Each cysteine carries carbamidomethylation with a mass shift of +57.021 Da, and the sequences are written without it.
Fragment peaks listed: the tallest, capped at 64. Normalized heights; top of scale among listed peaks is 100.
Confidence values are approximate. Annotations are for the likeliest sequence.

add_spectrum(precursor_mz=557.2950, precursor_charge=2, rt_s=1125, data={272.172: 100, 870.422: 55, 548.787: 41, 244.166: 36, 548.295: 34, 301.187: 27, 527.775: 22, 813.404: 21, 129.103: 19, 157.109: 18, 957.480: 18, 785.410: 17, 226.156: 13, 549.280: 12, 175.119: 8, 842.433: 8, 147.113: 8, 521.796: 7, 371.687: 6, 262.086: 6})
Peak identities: y1-H2O at 129.10; y1 at 147.11; y2-H2O at 226.16; y2 at 244.17; y3 at 301.19; b7++ at 371.69; precursor-H2O++ at 548.30; precursor-NH3++ at 548.79; a8 at 785.41; b8 at 813.40; a9 at 842.43; b9 at 870.42; y10 at 957.48
Best hit: RPANAMTAGPK
Confidence: very strong
Alternative assignments: n/a
Modified residues: none | Monoisotopic mass: 1112.5761 Da | Precursor mass error: -0.6 ppm | Share of listed intensity explained: 64% | Backbone bonds with an ion: 5 of 10 | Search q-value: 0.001 | Organism: Toxoplasma gondii | Measured neutral mass: 1112.575 Da | Stretches of unproven order: P2-T7

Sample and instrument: Organism: Toxoplasma gondii RH. Conditions of this sample: strain: RH Δku80 TATi; material: tachyzoites; treatment: biotin; dose: 150 µM; time: 24 h; medium: ED1 medium in human foreskin fibroblasts; extract: streptavidin pulldown. Proteins were proteolysed with trypsin. The mass spectrometer used for acquisition was Q Exactive.